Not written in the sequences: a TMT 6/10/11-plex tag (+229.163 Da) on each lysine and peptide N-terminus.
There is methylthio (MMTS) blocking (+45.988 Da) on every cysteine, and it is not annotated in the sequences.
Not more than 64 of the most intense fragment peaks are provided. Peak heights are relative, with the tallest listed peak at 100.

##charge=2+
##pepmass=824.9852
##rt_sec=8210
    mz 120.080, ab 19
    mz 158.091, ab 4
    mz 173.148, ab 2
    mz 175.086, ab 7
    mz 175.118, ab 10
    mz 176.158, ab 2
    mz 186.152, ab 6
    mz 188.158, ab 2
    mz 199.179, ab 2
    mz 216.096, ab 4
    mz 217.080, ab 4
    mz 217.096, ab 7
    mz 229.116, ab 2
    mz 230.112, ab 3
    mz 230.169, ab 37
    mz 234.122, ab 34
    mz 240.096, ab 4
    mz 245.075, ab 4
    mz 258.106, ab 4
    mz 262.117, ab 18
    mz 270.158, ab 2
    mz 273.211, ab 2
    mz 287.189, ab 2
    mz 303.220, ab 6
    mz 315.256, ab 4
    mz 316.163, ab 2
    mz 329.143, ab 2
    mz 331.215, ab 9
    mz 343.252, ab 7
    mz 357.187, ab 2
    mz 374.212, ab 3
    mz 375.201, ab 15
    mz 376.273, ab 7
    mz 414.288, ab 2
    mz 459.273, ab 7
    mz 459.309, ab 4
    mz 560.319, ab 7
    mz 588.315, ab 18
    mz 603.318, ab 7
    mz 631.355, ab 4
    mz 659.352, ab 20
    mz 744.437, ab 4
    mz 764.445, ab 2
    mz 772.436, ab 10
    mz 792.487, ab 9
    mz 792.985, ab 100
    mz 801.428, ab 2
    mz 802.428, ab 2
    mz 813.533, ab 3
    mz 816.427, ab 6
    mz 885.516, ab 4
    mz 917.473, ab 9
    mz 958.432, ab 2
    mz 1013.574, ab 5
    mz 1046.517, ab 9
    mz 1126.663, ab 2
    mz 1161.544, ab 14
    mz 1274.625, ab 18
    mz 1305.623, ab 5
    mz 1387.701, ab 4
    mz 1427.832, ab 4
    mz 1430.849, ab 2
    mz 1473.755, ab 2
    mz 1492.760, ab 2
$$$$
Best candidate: TQEAIIQIM[Oxidation]K - 99%
Modifications: oxidation on M9
Chemical formula: C67[13C]8H131N15[15N]2O21S
Precursor error: -4.7 ppm
Backbone bonds with an ion: 9 of 9
Observed mass: 1647.956 Da
Residues whose order the peaks leave open: none
What each peak is:
ion	m/z
tag ion	230.169
a1+	303.220
b1+	331.215
y1+	376.273
b2+	459.273
y2-CH4SO+	459.309
a3+	560.319
b3+	588.315
a4+	631.355
b4+	659.352
a5+	744.437
y4+	764.445
b5+	772.436
p-CH4SO++	792.985
y5-CH4SO+	813.533
b6+	885.516
b7+	1013.574
b8+	1126.663

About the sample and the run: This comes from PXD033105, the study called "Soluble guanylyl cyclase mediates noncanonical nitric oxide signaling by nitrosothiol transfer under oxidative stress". Species in the dataset: Mus musculus and Rattus norvegicus. The digest was prepared with trypsin. The peptides were measured on Q Exactive HF.